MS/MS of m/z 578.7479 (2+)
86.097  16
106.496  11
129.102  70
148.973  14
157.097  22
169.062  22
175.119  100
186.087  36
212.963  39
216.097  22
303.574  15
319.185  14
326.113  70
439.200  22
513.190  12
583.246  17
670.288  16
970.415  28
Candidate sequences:
  GVNTDSGSIC[Trioxidation]R: probable
Mods: trioxidation on C10
Monoisotopic mass: 1155.4826 Da
Bond coverage: 6 of 10
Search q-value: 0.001
Protein: Xaa-Pro dipeptidase (PEPD, A0AAA9U062)
Position in protein: 149-159
Species: Bos taurus
Precursor neutral mass: 1155.481 Da
Marked peaks: 175.12 = y1, 326.11 = y2, 439.20 = y3, 583.25 = y5, 670.29 = y6, 157.10 = b2, 129.10 = a2, 216.10 = int. NT, 86.10 = immonium L/I

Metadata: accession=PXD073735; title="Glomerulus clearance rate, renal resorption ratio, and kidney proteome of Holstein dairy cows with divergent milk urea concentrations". Species sampled: Bos taurus. Experimental condition: strain: German Holstein; material: kidney cortex and medulla; medium: total mixed ration, 15% crude protein. Digestion was done with trypsin. Data were collected on Q Exactive HF.